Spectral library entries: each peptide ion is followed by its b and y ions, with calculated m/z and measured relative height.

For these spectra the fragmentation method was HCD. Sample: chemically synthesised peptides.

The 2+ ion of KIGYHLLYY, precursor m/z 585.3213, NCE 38
BEGIN PEAKS
mz=182.081; intensity=0.55; id=y(1)
mz=242.186; intensity=0.03; id=b(2)
mz=300.169; intensity=0.41; id=b(5)++
mz=345.145; intensity=0.47; id=y(2)
mz=356.711; intensity=0.27; id=b(6)++
mz=413.253; intensity=0.05; id=b(7)++
mz=462.271; intensity=0.06; id=b(4)
mz=599.330; intensity=1.00; id=b(5)
mz=712.414; intensity=0.61; id=b(6)
mz=825.498; intensity=0.30; id=b(7)
mz=988.561; intensity=0.04; id=b(8)
END PEAKS

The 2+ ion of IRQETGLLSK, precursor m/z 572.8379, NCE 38
BEGIN PEAKS
mz=147.113; intensity=0.35; id=y(1)
mz=234.145; intensity=0.68; id=y(2)
mz=270.192; intensity=0.06; id=b(2)
mz=314.674; intensity=0.01; id=b(5)++
mz=343.185; intensity=0.05; id=b(6)++
mz=347.229; intensity=0.12; id=y(3)
mz=398.251; intensity=0.02; id=b(3)
mz=399.727; intensity=0.02; id=b(7)++
mz=460.313; intensity=0.01; id=y(4)
mz=499.785; intensity=0.01; id=b(9)++
mz=516.296; intensity=0.01; id=y(9)++
mz=517.334; intensity=0.02; id=y(5)
mz=527.294; intensity=0.09; id=b(4)
mz=618.382; intensity=0.03; id=y(6)
mz=628.341; intensity=0.04; id=b(5)
mz=685.363; intensity=0.77; id=b(6)
mz=747.425; intensity=0.01; id=y(7)
mz=798.447; intensity=1.00; id=b(7)
mz=875.483; intensity=0.02; id=y(8)
mz=911.531; intensity=0.28; id=b(8)
mz=998.563; intensity=0.09; id=b(9)
END PEAKS

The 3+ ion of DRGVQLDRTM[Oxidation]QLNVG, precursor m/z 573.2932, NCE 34
BEGIN PEAKS
mz=175.108; intensity=0.19; id=y(2)
mz=278.646; intensity=0.06; id=b(5)++
mz=329.157; intensity=0.02; id=b(3)
mz=335.188; intensity=0.02; id=b(6)++
mz=428.225; intensity=0.12; id=b(4)
mz=470.752; intensity=0.05; id=b(8)++
mz=521.275; intensity=0.08; id=b(9)++
mz=556.284; intensity=0.14; id=b(5)
mz=594.793; intensity=0.55; id=b(10)++
mz=645.827; intensity=0.04; id=y(11)++
mz=658.822; intensity=0.93; id=b(11)++
mz=669.368; intensity=0.20; id=b(6)
mz=715.364; intensity=0.34; id=b(12)++
mz=723.872; intensity=0.02; id=y(13)++
mz=772.386; intensity=1.00; id=b(13)++
mz=784.395; intensity=0.08; id=b(7)
END PEAKS

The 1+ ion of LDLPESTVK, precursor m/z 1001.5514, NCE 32
BEGIN PEAKS
mz=347.229; intensity=0.16; id=y(3)
mz=434.261; intensity=0.28; id=y(4)
mz=568.298; intensity=0.10; id=b(5)
mz=660.356; intensity=1.00; id=y(6)
mz=756.377; intensity=0.20; id=b(7)
mz=773.440; intensity=0.95; id=y(7)
mz=855.446; intensity=0.23; id=b(8)
mz=888.467; intensity=0.08; id=y(8)
END PEAKS

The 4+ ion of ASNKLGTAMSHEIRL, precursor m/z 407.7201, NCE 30
BEGIN PEAKS
mz=132.102; intensity=0.43; id=y(1)
mz=159.076; intensity=0.21; id=b(2)
mz=273.119; intensity=0.05; id=b(3)
mz=288.203; intensity=0.15; id=y(2)
mz=334.198; intensity=0.41; id=y(5)++
mz=377.714; intensity=0.36; id=y(6)++
mz=401.287; intensity=0.35; id=y(3)
mz=443.234; intensity=0.29; id=y(7)++
mz=452.587; intensity=0.15; id=y(12)+++
mz=478.753; intensity=0.36; id=y(8)++
mz=490.601; intensity=0.10; id=y(13)+++
mz=519.612; intensity=0.28; id=y(14)+++
mz=529.277; intensity=0.23; id=y(9)++
mz=530.330; intensity=0.49; id=y(4)
mz=549.772; intensity=0.06; id=b(11)++
mz=557.787; intensity=1.00; id=y(10)++
mz=614.329; intensity=0.67; id=y(11)++
mz=667.389; intensity=0.31; id=y(5)
mz=678.377; intensity=0.20; id=y(12)++
mz=754.421; intensity=0.54; id=y(6)
mz=885.461; intensity=0.20; id=y(7)
mz=956.498; intensity=0.11; id=y(8)
mz=1114.567; intensity=0.08; id=y(10)
END PEAKS

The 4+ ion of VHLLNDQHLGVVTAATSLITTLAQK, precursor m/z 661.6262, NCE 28
BEGIN PEAKS
mz=147.113; intensity=0.04; id=y(1)
mz=275.171; intensity=0.01; id=y(2)
mz=331.198; intensity=0.02; id=y(6)++
mz=346.208; intensity=0.06; id=y(3)
mz=387.740; intensity=0.03; id=y(7)++
mz=459.293; intensity=0.04; id=y(4)
mz=557.306; intensity=0.03; id=b(16)+++
mz=560.340; intensity=0.07; id=y(5)
mz=586.316; intensity=0.04; id=b(17)+++
mz=661.388; intensity=1.00; id=y(6)
mz=663.370; intensity=0.04; id=b(12)++
mz=695.388; intensity=0.04; id=b(20)+++
mz=713.894; intensity=0.04; id=b(13)++
mz=749.412; intensity=0.11; id=b(14)++
mz=774.472; intensity=0.21; id=y(7)
mz=784.931; intensity=0.11; id=b(15)++
mz=835.455; intensity=0.07; id=b(16)++
mz=878.971; intensity=0.13; id=b(17)++
mz=887.556; intensity=0.03; id=y(8)
mz=935.513; intensity=0.04; id=b(18)++
mz=974.588; intensity=0.03; id=y(9)
END PEAKS

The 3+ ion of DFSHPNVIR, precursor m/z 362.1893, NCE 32
BEGIN PEAKS
mz=175.119; intensity=0.41; id=y(1)
mz=288.203; intensity=0.18; id=y(2)
mz=299.687; intensity=0.05; id=y(5)++
mz=368.217; intensity=0.09; id=y(6)++
mz=387.271; intensity=0.08; id=y(3)
mz=411.733; intensity=0.03; id=y(7)++
mz=501.314; intensity=0.15; id=y(4)
mz=598.367; intensity=1.00; id=y(5)
END PEAKS

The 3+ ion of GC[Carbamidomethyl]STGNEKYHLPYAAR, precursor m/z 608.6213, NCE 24
BEGIN PEAKS
mz=175.119; intensity=0.11; id=y(1)
mz=218.059; intensity=0.27; id=b(2)
mz=289.158; intensity=0.40; id=y(5)++
mz=345.700; intensity=0.05; id=y(6)++
mz=414.230; intensity=0.04; id=y(7)++
mz=559.809; intensity=0.04; id=y(9)++
mz=567.735; intensity=0.34; id=b(10)++
mz=577.309; intensity=1.00; id=y(5)
mz=624.277; intensity=0.61; id=b(11)++
mz=681.352; intensity=0.04; id=y(11)++
mz=690.393; intensity=0.13; id=y(6)
mz=709.862; intensity=0.23; id=y(12)++
mz=754.335; intensity=0.03; id=b(13)++
mz=760.386; intensity=0.38; id=y(13)++
mz=789.854; intensity=0.04; id=b(14)++
mz=803.902; intensity=0.96; id=y(14)++
mz=827.452; intensity=0.04; id=y(7)
mz=1134.463; intensity=0.03; id=b(10)
mz=1247.547; intensity=0.03; id=b(11)
END PEAKS

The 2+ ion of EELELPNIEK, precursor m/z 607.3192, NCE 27
BEGIN PEAKS
mz=147.113; intensity=0.03; id=y(1)
mz=259.092; intensity=0.25; id=b(2)
mz=276.155; intensity=0.06; id=y(2)
mz=300.671; intensity=0.02; id=y(5)++
mz=357.213; intensity=0.01; id=y(6)++
mz=372.177; intensity=0.06; id=b(3)
mz=389.239; intensity=0.03; id=y(3)
mz=421.735; intensity=0.01; id=y(7)++
mz=478.277; intensity=0.06; id=y(8)++
mz=501.219; intensity=0.05; id=b(4)
mz=503.282; intensity=0.03; id=y(4)
mz=600.335; intensity=1.00; id=y(5)
mz=614.303; intensity=0.02; id=b(5)
mz=713.419; intensity=0.52; id=y(6)
mz=842.462; intensity=0.38; id=y(7)
mz=938.483; intensity=0.01; id=b(8)
mz=955.546; intensity=0.34; id=y(8)
mz=1084.589; intensity=0.01; id=y(9)
END PEAKS

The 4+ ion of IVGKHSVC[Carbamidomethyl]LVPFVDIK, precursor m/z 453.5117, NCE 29
BEGIN PEAKS
mz=147.113; intensity=0.16; id=y(1)
mz=213.160; intensity=0.24; id=b(2)
mz=260.197; intensity=0.32; id=y(2)
mz=294.494; intensity=0.02; id=b(8)+++
mz=359.710; intensity=0.28; id=y(6)++
mz=375.224; intensity=0.12; id=y(3)
mz=441.237; intensity=0.40; id=b(8)++
mz=474.292; intensity=0.17; id=y(4)
mz=497.779; intensity=0.53; id=b(9)++
mz=547.313; intensity=0.19; id=b(10)++
mz=595.336; intensity=0.02; id=y(10)++
mz=595.839; intensity=0.04; id=b(11)++
mz=621.361; intensity=0.17; id=y(5)
mz=622.367; intensity=0.08; id=b(6)
mz=718.413; intensity=1.00; id=y(6)
mz=881.466; intensity=0.17; id=b(8)
mz=994.550; intensity=0.02; id=b(9)
END PEAKS

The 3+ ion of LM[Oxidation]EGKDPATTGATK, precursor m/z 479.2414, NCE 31
BEGIN PEAKS
mz=147.113; intensity=0.23; id=y(1)
mz=239.137; intensity=0.03; id=y(5)++
mz=248.160; intensity=0.17; id=y(2)
mz=261.127; intensity=0.32; id=b(2)
mz=289.661; intensity=0.05; id=y(6)++
mz=319.198; intensity=0.06; id=y(3)
mz=345.660; intensity=0.21; id=b(6)++
mz=373.706; intensity=0.40; id=y(8)++
mz=376.219; intensity=0.32; id=y(4)
mz=390.169; intensity=0.07; id=b(3)
mz=394.186; intensity=0.27; id=b(7)++
mz=429.705; intensity=0.19; id=b(8)++
mz=447.191; intensity=0.04; id=b(4)
mz=477.267; intensity=0.48; id=y(5)
mz=480.229; intensity=0.09; id=b(9)++
mz=495.267; intensity=0.07; id=y(10)++
mz=523.777; intensity=0.21; id=y(11)++
mz=575.286; intensity=0.07; id=b(5)
mz=578.314; intensity=1.00; id=y(6)
mz=588.299; intensity=0.54; id=y(12)++
mz=649.352; intensity=0.27; id=y(7)
mz=661.816; intensity=0.86; id=y(13)++
mz=690.313; intensity=0.31; id=b(6)
mz=746.404; intensity=0.58; id=y(8)
mz=858.403; intensity=0.07; id=b(8)
mz=861.431; intensity=0.20; id=y(9)
END PEAKS

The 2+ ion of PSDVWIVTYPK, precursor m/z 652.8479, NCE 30
BEGIN PEAKS
mz=147.113; intensity=0.60; id=y(1)
mz=185.092; intensity=0.45; id=b(2)
mz=244.166; intensity=0.96; id=y(2)
mz=300.119; intensity=1.00; id=b(3)
mz=399.187; intensity=0.75; id=b(4)
mz=407.229; intensity=0.28; id=y(3)
mz=508.277; intensity=0.26; id=y(4)
mz=585.267; intensity=0.24; id=b(5)
mz=607.345; intensity=0.47; id=y(5)
mz=698.351; intensity=0.21; id=b(6)
mz=720.429; intensity=0.51; id=y(6)
mz=797.419; intensity=0.17; id=b(7)
mz=906.508; intensity=0.96; id=y(7)
mz=1005.577; intensity=0.13; id=y(8)
mz=1120.604; intensity=0.38; id=y(9)
mz=1207.636; intensity=0.46; id=y(10)
END PEAKS

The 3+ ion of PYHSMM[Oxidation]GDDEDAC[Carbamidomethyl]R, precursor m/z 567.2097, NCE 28
BEGIN PEAKS
mz=175.119; intensity=0.15; id=y(1)
mz=308.631; intensity=0.09; id=b(5)++
mz=335.150; intensity=0.21; id=y(2)
mz=382.149; intensity=0.50; id=b(6)++
mz=383.145; intensity=0.10; id=y(6)++
mz=398.182; intensity=0.16; id=b(3)
mz=406.187; intensity=0.48; id=y(3)
mz=410.659; intensity=0.13; id=b(7)++
mz=468.173; intensity=0.74; id=b(8)++
mz=469.169; intensity=0.10; id=y(8)++
mz=485.214; intensity=0.10; id=b(4)
mz=521.214; intensity=1.00; id=y(4)
mz=525.686; intensity=0.56; id=b(9)++
mz=542.687; intensity=0.22; id=y(9)++
mz=590.208; intensity=0.20; id=b(10)++
mz=616.255; intensity=0.17; id=b(5)
mz=647.721; intensity=0.22; id=b(11)++
mz=650.256; intensity=0.52; id=y(5)
mz=763.290; intensity=0.07; id=b(6)
mz=765.283; intensity=0.70; id=y(6)
mz=880.310; intensity=0.12; id=y(7)
mz=935.339; intensity=0.11; id=b(8)
mz=937.332; intensity=0.46; id=y(8)
mz=1050.366; intensity=0.16; id=b(9)
mz=1084.367; intensity=0.09; id=y(9)
END PEAKS

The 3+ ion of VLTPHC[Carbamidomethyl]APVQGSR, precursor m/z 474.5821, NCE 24
BEGIN PEAKS
mz=175.119; intensity=0.01; id=y(1)
mz=213.160; intensity=0.25; id=b(2)
mz=224.119; intensity=0.02; id=y(4)++
mz=262.151; intensity=0.01; id=y(2)
mz=314.207; intensity=0.05; id=b(3)
mz=319.172; intensity=0.13; id=y(3)
mz=322.180; intensity=0.14; id=y(6)++
mz=354.679; intensity=0.01; id=b(6)++
mz=357.698; intensity=0.01; id=y(7)++
mz=390.197; intensity=0.04; id=b(7)++
mz=437.714; intensity=0.02; id=y(8)++
mz=438.723; intensity=0.03; id=b(8)++
mz=447.231; intensity=0.27; id=y(4)
mz=488.258; intensity=0.01; id=b(9)++
mz=506.243; intensity=1.00; id=y(9)++
mz=546.299; intensity=0.05; id=y(5)
mz=548.319; intensity=0.01; id=b(5)
mz=554.769; intensity=0.48; id=y(10)++
mz=605.293; intensity=0.74; id=y(11)++
mz=643.352; intensity=0.23; id=y(6)
mz=661.835; intensity=0.30; id=y(12)++
mz=708.350; intensity=0.01; id=b(6)
mz=714.389; intensity=0.08; id=y(7)
mz=779.387; intensity=0.07; id=b(7)
mz=874.420; intensity=0.11; id=y(8)
mz=876.440; intensity=0.01; id=b(8)
mz=975.508; intensity=0.02; id=b(9)
mz=1011.479; intensity=0.02; id=y(9)
mz=1108.532; intensity=0.01; id=y(10)
END PEAKS